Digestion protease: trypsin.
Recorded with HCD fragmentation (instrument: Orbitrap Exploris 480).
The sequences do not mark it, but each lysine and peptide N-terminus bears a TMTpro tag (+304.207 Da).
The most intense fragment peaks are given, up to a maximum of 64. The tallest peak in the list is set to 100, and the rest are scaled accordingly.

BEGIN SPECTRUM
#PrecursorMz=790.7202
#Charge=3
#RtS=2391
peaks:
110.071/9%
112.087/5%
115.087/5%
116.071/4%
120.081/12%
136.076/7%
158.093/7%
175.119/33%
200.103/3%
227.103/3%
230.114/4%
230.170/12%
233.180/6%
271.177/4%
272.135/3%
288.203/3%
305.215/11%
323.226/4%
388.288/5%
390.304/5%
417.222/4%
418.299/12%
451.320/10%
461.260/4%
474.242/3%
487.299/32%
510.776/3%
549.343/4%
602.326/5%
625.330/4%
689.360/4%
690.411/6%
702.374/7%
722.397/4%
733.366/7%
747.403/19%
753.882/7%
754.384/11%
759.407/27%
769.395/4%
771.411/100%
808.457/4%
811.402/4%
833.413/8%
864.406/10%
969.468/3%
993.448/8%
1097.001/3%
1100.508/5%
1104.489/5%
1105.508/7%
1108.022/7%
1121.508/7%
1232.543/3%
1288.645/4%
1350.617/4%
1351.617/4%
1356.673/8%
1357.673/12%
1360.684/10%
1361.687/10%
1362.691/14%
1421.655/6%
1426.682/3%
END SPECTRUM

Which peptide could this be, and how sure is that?
- EREMVATQQEMMDAQLR [high]

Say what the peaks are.
ion	m/z
imm R-NH3	112.087
y(1)-NH3	158.093
y(1)	175.119
y(2)-NH3	271.177
y(2)	288.203
intact tag	305.215
y(4)	487.299
b(6)^2+	510.776
y(5)	602.326
b(8)^2+	625.330
b(9)^2+	689.360
b(3)-NH3	702.374
y(6)	733.366
b(10)^2+	753.882
b(10)^2+ isotope	754.384
b(4)-NH3	833.413
y(7)	864.406
y(8)	993.448
y(9)-NH3	1104.489
y(9)	1121.508
y(10)-NH3	1232.543
y(11)	1350.617
y(11) isotope	1351.617
b(9)-NH3	1360.684
b(9)-NH3 isotope	1361.687
b(9)-NH3 2nd isotope	1362.691
y(12)	1421.655

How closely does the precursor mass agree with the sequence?
Expected m/z 790.7227; deviation -3.1 ppm.

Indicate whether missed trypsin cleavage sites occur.
Yes, 1: after R2.